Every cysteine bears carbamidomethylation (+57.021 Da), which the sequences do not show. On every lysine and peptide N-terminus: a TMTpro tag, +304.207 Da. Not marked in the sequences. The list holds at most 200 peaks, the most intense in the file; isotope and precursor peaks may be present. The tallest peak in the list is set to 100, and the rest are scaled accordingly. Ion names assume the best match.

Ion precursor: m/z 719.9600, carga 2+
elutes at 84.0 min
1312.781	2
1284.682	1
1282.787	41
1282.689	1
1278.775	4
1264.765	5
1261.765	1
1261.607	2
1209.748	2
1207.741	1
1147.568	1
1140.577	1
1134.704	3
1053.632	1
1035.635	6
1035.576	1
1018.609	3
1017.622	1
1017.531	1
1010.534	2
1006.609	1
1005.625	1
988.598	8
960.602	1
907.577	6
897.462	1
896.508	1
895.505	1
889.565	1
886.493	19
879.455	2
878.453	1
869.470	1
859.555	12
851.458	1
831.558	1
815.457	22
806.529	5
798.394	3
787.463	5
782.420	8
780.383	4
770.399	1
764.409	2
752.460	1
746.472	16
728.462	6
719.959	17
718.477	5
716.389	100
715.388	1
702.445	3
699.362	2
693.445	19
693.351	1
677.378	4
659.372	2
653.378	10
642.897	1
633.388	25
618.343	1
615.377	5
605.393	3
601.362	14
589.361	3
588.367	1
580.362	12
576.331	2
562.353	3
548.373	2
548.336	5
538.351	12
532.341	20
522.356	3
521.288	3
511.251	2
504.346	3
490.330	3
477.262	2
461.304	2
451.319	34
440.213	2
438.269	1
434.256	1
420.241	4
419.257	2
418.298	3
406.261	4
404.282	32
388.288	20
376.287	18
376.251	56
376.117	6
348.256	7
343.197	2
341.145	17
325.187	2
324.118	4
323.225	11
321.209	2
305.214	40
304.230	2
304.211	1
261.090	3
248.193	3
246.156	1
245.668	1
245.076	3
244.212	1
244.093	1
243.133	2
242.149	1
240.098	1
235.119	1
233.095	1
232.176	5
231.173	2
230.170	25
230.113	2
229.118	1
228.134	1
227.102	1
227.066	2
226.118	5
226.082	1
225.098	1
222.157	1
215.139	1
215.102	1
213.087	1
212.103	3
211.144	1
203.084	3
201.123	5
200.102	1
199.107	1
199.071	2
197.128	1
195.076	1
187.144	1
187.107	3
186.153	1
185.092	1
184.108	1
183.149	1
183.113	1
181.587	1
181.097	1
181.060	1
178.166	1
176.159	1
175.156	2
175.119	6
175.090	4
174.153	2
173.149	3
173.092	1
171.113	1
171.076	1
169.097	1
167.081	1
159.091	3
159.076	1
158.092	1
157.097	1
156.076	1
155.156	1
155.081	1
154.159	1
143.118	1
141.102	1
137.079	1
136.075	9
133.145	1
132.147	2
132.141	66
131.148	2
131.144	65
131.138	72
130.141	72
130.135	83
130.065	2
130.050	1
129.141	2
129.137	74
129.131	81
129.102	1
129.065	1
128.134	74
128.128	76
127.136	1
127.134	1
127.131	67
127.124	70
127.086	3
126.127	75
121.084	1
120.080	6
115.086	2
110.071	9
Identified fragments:
ion	m/z
y(1)	451.32
y(2)	580.36
y(3)	693.45
y(4)	806.53
y(5)	907.58
y(6)	1035.64
b(1)	404.28
b(2)	532.34
b(3)	633.39
b(4)	746.47
b(5)	859.56
b(6)	988.60
y(2)-H2O	562.35
y(5)-H2O	889.57
y(6)-H2O	1017.62
y(6)-NH3	1018.61
b(3)-H2O	615.38
b(4)-H2O	728.46
a(1)	376.29
a(2)	504.35
a(3)	605.39
a(4)	718.48
a(5)	831.56
a(6)	960.60
precursor++	719.96
internal QTI-H2O	325.19
internal QTI	343.20
cleaved tag	305.21
reporter	126.13
reporter	127.12
reporter	127.13
reporter	127.13
reporter	127.14
reporter	128.13
reporter	128.13
reporter	129.13
reporter	129.14
reporter	129.14
reporter	130.14
reporter	130.14
reporter	131.14
reporter	131.14
reporter	131.15
reporter	132.14
reporter	132.15
reporter	133.15
Assignment: VQTILEK
Certainty: 99%
Modifications: only the fixed ones
Formula: C53[13C]14H117N11[15N]4O18
Precursor mass error: +0.2 ppm
Intensity explained: 65%
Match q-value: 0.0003
Observed mass: 1437.905 Da
Looks chimeric with: APQDVAMEDLEDKS [z=3] - y(2) 538.35, b(3) 601.36, y(3) 653.38, b(4) 716.39, y(4) 782.42, b(5) 815.46, b(6) 886.49, y(5) 895.51, y(6) 1010.53, b(7) 1017.53, b(9) 1261.61

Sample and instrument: In terms of species, the sample is from Mus musculus. Proteins were proteolysed with trypsin. MS instrument: Orbitrap Fusion Lumos.